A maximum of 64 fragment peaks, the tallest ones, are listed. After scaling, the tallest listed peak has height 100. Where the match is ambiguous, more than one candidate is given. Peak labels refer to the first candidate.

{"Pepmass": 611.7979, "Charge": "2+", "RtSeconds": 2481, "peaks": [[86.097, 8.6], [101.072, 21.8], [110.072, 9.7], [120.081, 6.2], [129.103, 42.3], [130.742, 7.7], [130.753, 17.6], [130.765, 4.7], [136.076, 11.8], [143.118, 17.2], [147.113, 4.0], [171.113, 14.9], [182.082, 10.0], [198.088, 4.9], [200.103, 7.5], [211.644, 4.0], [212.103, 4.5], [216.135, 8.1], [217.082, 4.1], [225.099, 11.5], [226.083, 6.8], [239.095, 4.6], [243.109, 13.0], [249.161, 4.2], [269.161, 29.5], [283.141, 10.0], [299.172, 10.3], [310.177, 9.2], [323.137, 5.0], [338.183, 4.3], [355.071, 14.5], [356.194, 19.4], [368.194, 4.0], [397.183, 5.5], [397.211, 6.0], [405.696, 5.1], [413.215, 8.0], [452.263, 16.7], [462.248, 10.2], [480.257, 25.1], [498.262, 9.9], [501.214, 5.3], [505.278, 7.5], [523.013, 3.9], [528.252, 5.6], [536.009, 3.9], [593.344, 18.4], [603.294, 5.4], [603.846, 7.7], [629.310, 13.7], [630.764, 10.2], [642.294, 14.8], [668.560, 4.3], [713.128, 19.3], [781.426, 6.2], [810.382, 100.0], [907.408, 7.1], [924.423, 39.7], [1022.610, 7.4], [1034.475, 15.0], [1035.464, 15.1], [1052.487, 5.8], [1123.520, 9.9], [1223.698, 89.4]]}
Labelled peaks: 182.082 y1 | 310.177 y2 | 397.211 y3 | 528.252 y4 | 642.294 y5 | 810.382 y7 | 405.696 y7 2+ | 924.423 y8 | 1052.487 y9 | 1123.520 y10 | 171.113 b2 | 299.172 b3 | 413.215 b4 | 397.183 y7-NH3 2+ | 907.408 y8-NH3 | 1034.475 y9-H2O | 1035.464 y9-NH3 | 143.118 a2 | 283.141 NPA internal | 501.214 PANMS internal | 629.310 PANMSK internal | 101.072 Q immonium | 136.076 Y immonium
Plausible peptides:
1. VAQNPANMSKY, 0.99
Bonds covered: 9 of 10
Measured neutral mass: 1221.581 Da
Order not fixed by the main ion series: P5-A6

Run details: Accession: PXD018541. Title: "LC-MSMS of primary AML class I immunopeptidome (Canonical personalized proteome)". The origin of the sample is Homo sapiens. Experimental condition: material: xenograft tumor from NSG mouse; clinical group: acute myeloid leukemia; extract: MHC class I peptides. Data were acquired on peptides that had not been treated with a protease. Instrument used: Q Exactive HF.